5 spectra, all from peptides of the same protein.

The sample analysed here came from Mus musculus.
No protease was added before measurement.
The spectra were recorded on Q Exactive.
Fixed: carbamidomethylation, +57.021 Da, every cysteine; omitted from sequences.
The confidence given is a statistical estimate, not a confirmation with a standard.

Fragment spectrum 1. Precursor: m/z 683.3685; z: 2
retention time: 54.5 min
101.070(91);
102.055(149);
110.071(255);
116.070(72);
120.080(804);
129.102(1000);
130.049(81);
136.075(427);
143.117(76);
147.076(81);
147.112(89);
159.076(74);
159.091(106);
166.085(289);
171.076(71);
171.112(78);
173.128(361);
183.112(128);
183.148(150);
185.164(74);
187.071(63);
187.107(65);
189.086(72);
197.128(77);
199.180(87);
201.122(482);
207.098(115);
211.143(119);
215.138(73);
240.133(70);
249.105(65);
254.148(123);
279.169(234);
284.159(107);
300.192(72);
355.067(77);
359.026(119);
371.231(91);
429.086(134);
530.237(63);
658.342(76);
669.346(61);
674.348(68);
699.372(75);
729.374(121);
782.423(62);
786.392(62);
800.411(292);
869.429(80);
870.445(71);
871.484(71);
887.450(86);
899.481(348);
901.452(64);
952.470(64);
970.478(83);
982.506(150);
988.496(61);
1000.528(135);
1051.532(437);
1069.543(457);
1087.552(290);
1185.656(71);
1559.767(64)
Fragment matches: {"102.055": "imm E", "120.080": "imm F", "143.117": "internal-AV-CO", "159.076": "internal-SA", "166.085": "y1", "171.076": "internal-TS-H2O", "171.112": "internal-AV", "173.128": "a2", "183.112": "b2-H2O", "189.086": "internal-TS", "201.122": "b2", "254.148": "b3-H2O", "279.169": "y2", "658.342": "b6", "729.374": "b7", "800.411": "b8", "871.484": "a9", "899.481": "b9", "1000.528": "b10", "1069.543": "b11-H2O", "1087.552": "b11"}
Ranked matches: {"LSAEEKAAVTSLF": "99%"}

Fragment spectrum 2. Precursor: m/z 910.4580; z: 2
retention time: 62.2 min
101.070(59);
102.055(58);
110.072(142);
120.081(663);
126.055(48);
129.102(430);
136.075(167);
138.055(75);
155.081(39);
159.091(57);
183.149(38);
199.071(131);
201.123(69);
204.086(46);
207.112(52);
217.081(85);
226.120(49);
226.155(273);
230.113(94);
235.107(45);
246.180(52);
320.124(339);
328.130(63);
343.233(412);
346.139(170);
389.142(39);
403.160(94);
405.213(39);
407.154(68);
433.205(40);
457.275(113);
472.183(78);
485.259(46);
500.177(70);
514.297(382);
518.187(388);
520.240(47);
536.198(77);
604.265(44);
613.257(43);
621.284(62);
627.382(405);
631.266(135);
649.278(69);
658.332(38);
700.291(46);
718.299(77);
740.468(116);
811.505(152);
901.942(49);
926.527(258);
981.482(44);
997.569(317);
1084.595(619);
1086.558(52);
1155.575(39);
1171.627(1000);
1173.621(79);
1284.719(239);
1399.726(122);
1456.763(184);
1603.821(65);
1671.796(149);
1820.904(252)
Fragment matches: {"102.055": "a1", "120.081": "imm F", "199.071": "b2-H2O", "201.123": "internal-LS", "207.112": "internal-SF-CO", "217.081": "b2", "226.155": "internal-PK", "235.107": "internal-SF", "246.180": "y2", "320.124": "internal-FGD", "343.233": "y3", "346.139": "b3-H2O", "403.160": "b4-H2O", "407.154": "internal-SFGD", "433.205": "internal-FGDL", "457.275": "y4", "514.297": "y5", "518.187": "b5-H2O", "536.198": "b5", "621.284": "a6", "627.382": "y6", "631.266": "b6-H2O", "649.278": "b6", "718.299": "b7-H2O", "740.468": "y7", "811.505": "y8", "901.942": "precursor-NH3^2", "926.527": "y9", "997.569": "y10", "1084.595": "y11", "1171.627": "y12", "1284.719": "y13", "1399.726": "y14", "1456.763": "y15", "1603.821": "y16"}
Ranked matches: {"ESFGDLSSADAILGNPKV": "99%"}

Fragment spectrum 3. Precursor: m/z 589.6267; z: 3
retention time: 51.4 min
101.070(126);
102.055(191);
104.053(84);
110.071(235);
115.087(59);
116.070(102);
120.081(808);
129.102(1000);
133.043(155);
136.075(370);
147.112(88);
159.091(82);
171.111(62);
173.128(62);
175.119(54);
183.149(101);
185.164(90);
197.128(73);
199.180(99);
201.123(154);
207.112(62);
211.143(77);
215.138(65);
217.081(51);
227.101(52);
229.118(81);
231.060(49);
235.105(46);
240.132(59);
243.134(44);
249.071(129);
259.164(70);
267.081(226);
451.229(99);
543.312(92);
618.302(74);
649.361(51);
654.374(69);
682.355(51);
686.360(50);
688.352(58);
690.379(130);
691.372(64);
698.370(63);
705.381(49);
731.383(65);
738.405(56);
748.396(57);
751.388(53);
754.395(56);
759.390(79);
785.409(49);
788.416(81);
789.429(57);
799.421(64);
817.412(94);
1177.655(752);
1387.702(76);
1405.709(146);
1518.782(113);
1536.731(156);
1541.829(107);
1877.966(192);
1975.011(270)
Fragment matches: {"101.070": "imm Q", "102.055": "imm E", "120.081": "imm F", "133.043": "imm C(cam)", "211.143": "b2-NH3", "231.060": "y2-H2O", "249.071": "y2", "543.312": "b5", "618.302": "y5", "690.379": "b6", "731.383": "y6", "751.388": "b13-NH3^2", "788.416": "y7", "817.412": "b14^2", "1387.702": "b12-H2O", "1405.709": "b12", "1518.782": "b13"}
Ranked matches: {"KVLDSFCEGLKQLDD": "99%"}

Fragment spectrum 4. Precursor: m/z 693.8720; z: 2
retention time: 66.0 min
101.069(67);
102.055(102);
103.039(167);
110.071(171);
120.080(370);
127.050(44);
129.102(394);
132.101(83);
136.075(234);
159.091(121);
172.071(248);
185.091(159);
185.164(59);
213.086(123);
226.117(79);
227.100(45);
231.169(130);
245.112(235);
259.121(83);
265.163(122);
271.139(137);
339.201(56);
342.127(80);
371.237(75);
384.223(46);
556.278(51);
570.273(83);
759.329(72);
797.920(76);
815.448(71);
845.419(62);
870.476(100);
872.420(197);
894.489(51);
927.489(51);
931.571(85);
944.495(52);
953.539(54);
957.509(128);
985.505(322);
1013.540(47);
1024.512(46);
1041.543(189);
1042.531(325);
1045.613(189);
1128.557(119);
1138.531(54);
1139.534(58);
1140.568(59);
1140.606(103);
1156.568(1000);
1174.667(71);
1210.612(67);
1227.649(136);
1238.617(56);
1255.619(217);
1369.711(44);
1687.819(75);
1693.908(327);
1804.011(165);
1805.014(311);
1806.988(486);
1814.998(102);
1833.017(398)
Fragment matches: {"102.055": "imm E", "120.080": "imm F", "132.101": "y1", "185.091": "a2", "213.086": "b2", "231.169": "y2", "271.139": "internal-GNV", "342.127": "b3", "384.223": "y4-H2O", "570.273": "b10-NH3^2", "759.329": "b6", "872.420": "b7", "931.571": "y8", "957.509": "a8", "985.505": "b8", "1024.512": "b9-H2O", "1042.531": "b9", "1045.613": "y9", "1139.534": "b10-NH3", "1156.568": "b10", "1174.667": "y10", "1227.649": "a11", "1238.617": "b11-NH3", "1255.619": "b11"}
Ranked matches: {"DPENFRLLGNVL": "99%"}

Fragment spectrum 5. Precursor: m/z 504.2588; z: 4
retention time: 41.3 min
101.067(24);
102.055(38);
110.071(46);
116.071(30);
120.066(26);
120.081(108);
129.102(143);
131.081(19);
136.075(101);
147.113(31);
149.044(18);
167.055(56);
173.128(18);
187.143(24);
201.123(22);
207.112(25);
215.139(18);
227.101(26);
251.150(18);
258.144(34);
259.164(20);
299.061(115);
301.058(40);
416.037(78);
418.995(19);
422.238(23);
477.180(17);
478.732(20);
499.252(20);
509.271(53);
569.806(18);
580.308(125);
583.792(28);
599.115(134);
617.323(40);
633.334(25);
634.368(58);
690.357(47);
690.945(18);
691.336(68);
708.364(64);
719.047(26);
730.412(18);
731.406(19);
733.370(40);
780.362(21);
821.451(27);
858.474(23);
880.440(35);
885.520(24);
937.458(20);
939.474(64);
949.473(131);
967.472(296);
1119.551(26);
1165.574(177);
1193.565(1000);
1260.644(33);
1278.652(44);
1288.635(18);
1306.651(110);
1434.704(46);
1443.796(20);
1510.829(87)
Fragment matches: {"102.055": "imm E", "120.081": "imm F", "129.102": "y1-H2O", "147.113": "y1", "227.101": "internal-PE", "258.144": "y2-NH3", "422.238": "y3", "509.271": "y4", "580.308": "y5", "690.357": "y6-H2O", "691.336": "y6-NH3", "708.364": "y6", "733.370": "b6", "821.451": "y7", "880.440": "b7", "939.474": "a8", "967.472": "b8", "1165.574": "a10", "1193.565": "b10", "1278.652": "a11", "1288.635": "b11-H2O", "1306.651": "b11", "1434.704": "b12"}
Ranked matches: {"RRFGSEFSPELQASFQK": "99%"}

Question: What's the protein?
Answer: Hemoglobin fetal subunit beta (P02081, Bos taurus).

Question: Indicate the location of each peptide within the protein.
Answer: LSAEEKAAVTSLF (2-14), ESFGDLSSADAILGNPKV (42-59), KVLDSFCEGLKQLDD (65-79), DPENFRLLGNVL (98-109), RRFGSEFSPELQASFQK (115-131).

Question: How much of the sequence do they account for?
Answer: 75 out of 145 residues (52%).